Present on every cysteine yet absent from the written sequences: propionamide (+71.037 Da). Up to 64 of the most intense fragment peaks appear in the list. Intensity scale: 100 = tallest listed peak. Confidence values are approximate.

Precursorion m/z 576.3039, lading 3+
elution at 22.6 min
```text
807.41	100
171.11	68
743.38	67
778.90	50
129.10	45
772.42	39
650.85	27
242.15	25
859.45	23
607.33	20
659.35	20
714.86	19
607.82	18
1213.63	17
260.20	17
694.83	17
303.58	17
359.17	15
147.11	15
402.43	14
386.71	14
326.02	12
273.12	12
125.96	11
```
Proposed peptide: LGAGGASPEKSPSAQELK
Certainty: 50%
Other possibilities: LGAGGASPEKSPSAQEIK [50%]
Observed mass: 1725.890 Da
Assignments (best match):
* 129.10 = y(1)-18
* 147.11 = y(1)
* 171.11 = b(2)
* 242.15 = b(3)
* 260.20 = y(2)
* 386.71 = y(7)^2
* 607.33 = y(11)^2
* 650.85 = y(12)^2
* 714.86 = y(14)^2
* 743.38 = y(15)^2
* 772.42 = y(7)
* 778.90 = y(16)^2
* 807.41 = y(17)^2
* 859.45 = y(8)
* 1213.63 = y(11)

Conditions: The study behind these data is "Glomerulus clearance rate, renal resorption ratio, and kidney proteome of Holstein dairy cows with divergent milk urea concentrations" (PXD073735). The sample was obtained from Bos taurus. Experimental condition: strain: German Holstein; material: kidney cortex and medulla; medium: total mixed ration, 15% crude protein. The protease used was trypsin. Mass spectrometer used: Q Exactive HF.